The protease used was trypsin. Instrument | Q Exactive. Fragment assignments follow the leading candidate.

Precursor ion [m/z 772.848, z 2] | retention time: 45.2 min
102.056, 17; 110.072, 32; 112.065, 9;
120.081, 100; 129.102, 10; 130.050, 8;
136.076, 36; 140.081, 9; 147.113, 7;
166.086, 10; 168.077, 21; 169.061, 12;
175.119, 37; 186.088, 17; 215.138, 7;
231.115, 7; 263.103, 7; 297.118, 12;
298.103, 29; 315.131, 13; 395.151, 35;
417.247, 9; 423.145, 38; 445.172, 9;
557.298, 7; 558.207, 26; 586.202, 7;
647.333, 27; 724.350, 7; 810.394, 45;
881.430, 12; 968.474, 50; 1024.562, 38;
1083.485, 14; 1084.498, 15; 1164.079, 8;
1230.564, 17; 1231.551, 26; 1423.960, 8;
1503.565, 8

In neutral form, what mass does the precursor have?
The value is 1543.681 Da, the product of (m/z − 1.00728) and 2.

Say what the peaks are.
102.06  E immonium
120.08  F immonium
136.08  Y immonium
168.08  b2-18
169.06  b2-17
175.12  y1
186.09  b2
263.10  internal-FD
297.12  b3-18
298.10  b3-17
315.13  b3
417.25  y3
445.17  b4-17
647.33  y5
810.39  y6
881.43  y7
968.47  y8
1083.49  y9
1230.56  y10

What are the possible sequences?
QGEFDSAYTELER
How sure: confident